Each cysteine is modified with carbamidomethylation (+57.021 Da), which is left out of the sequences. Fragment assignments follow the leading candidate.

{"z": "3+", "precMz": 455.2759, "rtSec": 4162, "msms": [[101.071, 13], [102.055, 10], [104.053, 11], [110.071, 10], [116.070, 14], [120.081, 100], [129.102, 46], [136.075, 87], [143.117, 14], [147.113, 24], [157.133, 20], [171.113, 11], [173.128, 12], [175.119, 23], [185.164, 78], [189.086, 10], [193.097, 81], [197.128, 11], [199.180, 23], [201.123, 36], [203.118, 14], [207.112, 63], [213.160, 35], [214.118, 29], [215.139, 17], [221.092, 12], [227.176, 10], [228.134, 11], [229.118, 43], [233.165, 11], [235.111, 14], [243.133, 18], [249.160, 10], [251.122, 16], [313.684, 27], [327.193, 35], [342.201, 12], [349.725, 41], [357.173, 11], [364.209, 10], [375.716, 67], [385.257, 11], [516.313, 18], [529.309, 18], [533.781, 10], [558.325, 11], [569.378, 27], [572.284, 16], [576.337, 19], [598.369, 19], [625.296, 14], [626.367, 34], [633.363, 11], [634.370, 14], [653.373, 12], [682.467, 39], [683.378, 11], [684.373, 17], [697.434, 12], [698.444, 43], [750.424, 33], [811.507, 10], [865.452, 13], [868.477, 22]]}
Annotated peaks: 136.075 -> imm(Y), 185.164 -> a2, 129.102 -> y1-H2O, 213.160 -> b2, 147.113 -> y1, 868.477 -> y7, 576.337 -> y10(2+), 116.070 -> y2-NH3(2+)
Candidate peptides:
1) LVGLITYKDITK [90%]
Calculated mass: 1362.8123 Da
Precursor mass error: -4.7 ppm
Intensity explained: 21%
Bonds covered: 3 of 11
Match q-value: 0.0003
From protein: Inosine-5'-monophosphate dehydrogenase (guaB, A0A139LT80)
Residues: 195-206
Probably mixed in: GYFMDPHEVLR (3+), giving 175.119 -> y1, 221.092 -> b2, 516.313 -> y4, 653.373 -> y5, 750.424 -> y6, 865.452 -> y7

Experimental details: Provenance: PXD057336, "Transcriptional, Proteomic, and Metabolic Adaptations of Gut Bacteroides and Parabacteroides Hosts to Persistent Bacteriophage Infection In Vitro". Proteins were subjected to digestion with trypsin. Peptides were fragmented with HCD and the spectra were recorded on Orbitrap Exploris 480.